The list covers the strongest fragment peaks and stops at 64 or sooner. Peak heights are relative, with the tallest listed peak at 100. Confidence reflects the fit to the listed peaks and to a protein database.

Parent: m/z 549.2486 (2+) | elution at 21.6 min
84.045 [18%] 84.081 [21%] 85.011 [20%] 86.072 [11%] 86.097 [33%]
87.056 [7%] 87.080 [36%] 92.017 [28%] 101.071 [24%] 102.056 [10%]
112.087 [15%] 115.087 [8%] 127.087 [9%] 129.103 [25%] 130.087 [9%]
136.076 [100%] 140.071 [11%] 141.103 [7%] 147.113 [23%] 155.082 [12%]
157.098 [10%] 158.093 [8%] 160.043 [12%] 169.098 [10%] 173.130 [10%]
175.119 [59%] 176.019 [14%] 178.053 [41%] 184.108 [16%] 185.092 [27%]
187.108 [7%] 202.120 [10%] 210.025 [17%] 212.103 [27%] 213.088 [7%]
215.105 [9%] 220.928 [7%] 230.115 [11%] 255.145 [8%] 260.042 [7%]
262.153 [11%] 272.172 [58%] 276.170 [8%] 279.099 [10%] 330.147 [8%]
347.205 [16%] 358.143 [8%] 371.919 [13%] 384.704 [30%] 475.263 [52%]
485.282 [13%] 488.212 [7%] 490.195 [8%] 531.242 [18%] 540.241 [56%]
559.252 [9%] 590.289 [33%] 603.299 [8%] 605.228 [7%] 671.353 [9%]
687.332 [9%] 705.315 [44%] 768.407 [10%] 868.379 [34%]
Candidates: {"QTYDDGAATR": "almost certain, 99%"}
Modifications: none | Formula: C44H68N14O19 | Theoretical neutral mass: 1096.4785 Da | Source protein: Zinc finger CCCH domain-containing protein 14 (ZC3H14, Q6PJT7) | Position in protein: 145-154 | Organism: Homo sapiens | Observed mass: 1096.483 Da
Fragment ions: 84.05 = immonium Q-NH3 | 101.07 = a1+ | 112.09 = immonium R-NH3 | 136.08 = immonium Y | 158.09 = y1-NH3+ | 175.12 = y1+ | 202.12 = a2+ | 212.10 = b2-H2O+ | 213.09 = b2-NH3+ | 230.12 = b2+ | 276.17 = y2+ | 279.10 = int YD | 347.21 = y3+ | 475.26 = y5+ | 490.20 = b4-H2O+ | 540.24 = precursor-H2O++ | 590.29 = y6+ | 705.32 = y7+ | 868.38 = y8+

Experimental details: The sample was prepared from Homo sapiens. Enzyme used for proteolysis: trypsin. Mass spectrometer Q Exactive HF, fragmentation HCD.